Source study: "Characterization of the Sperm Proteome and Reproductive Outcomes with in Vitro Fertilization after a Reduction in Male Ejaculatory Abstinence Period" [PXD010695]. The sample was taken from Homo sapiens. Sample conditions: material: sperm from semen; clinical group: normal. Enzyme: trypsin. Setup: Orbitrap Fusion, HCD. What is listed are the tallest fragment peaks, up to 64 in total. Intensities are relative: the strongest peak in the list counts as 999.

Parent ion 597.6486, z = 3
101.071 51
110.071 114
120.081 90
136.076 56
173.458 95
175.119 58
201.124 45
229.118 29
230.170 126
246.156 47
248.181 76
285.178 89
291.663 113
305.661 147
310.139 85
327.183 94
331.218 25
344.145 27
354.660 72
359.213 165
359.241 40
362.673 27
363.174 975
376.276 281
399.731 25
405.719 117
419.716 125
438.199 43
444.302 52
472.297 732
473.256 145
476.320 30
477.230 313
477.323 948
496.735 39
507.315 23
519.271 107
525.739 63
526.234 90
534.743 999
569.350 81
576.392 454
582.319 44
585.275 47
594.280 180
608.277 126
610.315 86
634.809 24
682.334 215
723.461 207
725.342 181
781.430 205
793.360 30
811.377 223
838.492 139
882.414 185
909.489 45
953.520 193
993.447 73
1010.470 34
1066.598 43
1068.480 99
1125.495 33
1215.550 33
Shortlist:
* (+229.16)-ENHDIDDFVTK(+229.16)	near certain
Modified residues: a TMT 6/10/11-plex tag on the N-terminus and a TMT 6/10/11-plex tag on K11
Formula: C73[13C]8H125N17[15N]2O26
Monoisotopic mass: 1789.9252 Da
Intensity explained: 65%
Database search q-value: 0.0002
Source protein: Dynein axonemal heavy chain 3 (DNAH3, Q8TD57)
Neutral mass: 1789.924 Da
Order not fixed by the main ion series: none
Matched peaks:
101.071 51 none
110.071 114 H immonium
120.081 90 F immonium
136.076 56 none
173.458 95 none
175.119 58 none
201.124 45 int(VT)
229.118 29 int(DI)
230.170 126 intact tag
246.156 47 none
248.181 76 none
285.178 89 none
291.663 113 none
305.661 147 b3++
310.139 85 none
327.183 94 none
331.218 25 a1
344.145 27 int(DID)
354.660 72 b4-NH3++
359.213 165 b1
359.241 40 none
362.673 27 none
363.174 975 b4++
376.276 281 y1
399.731 25 none
405.719 117 none
419.716 125 b5++
438.199 43 none
444.302 52 none
472.297 732 none
473.256 145 b2
476.320 30 none
477.230 313 b6++
477.323 948 y2
496.735 39 none
507.315 23 none
519.271 107 none
525.739 63 b7-H2O++
526.234 90 b7-NH3++
534.743 999 b7++
569.350 81 none
576.392 454 y3
582.319 44 a3
585.275 47 none
594.280 180 none
608.277 126 b8++
610.315 86 b3
634.809 24 none
682.334 215 none
723.461 207 y4
725.342 181 b4
781.430 205 none
793.360 30 none
811.377 223 none
838.492 139 y5
882.414 185 none
909.489 45 none
953.520 193 y6
993.447 73 none
1010.470 34 none
1066.598 43 y7
1068.480 99 b7
1125.495 33 none
1215.550 33 b8
Probable second peptide in the scan: (+229.16)-ELPPDQAEYC(+57.02)IAR (3+, m/z 597.63): y1 175.119, y2 246.156, y3 359.241, b2 472.297, y4 519.271, b3 569.350, y5 682.334, b5 781.430, y6 811.377, y7 882.414, b6 909.489, y8 1010.470, y9 1125.495